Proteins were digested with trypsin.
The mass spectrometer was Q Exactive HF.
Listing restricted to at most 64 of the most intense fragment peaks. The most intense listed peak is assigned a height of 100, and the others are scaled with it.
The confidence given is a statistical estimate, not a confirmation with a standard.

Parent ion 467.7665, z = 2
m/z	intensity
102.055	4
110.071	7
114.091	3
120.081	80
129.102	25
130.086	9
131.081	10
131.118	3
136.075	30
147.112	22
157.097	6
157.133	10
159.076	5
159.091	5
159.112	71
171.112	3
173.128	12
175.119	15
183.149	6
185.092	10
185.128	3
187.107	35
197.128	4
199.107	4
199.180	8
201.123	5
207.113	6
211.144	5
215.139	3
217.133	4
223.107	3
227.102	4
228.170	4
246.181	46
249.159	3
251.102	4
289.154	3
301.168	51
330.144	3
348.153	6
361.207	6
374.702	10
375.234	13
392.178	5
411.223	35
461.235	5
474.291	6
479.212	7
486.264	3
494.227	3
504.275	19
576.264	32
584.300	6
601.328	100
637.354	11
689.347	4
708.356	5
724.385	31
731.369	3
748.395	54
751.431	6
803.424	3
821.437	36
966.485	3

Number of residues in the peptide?
Residue count: 8.

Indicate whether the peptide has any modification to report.
None to report.

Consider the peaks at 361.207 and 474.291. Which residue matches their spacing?
Spacing 113.084 -> leucine or isoleucine (L/I), residue mass 113.084.

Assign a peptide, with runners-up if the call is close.
IPSYLDVK (0.99)

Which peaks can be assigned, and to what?
y1-H2O+ = 129.10, y1-NH3+ = 130.09, immonium Y = 136.08, y1+ = 147.11, a2+ = 183.15, b2+ = 211.14, y2-H2O+ = 228.17, y2+ = 246.18, int(PSY-H2O) = 330.14, int(PSY) = 348.15, y3+ = 361.21, int(YLD) = 392.18, y7++ = 411.22, b4+ = 461.24, y4+ = 474.29, int(SYLD) = 479.21, int(PSYLD) = 576.26, y5+ = 637.35, b6+ = 689.35, y6+ = 724.39, y7-H2O+ = 803.42, y7+ = 821.44

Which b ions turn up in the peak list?
b2, b4 and b6.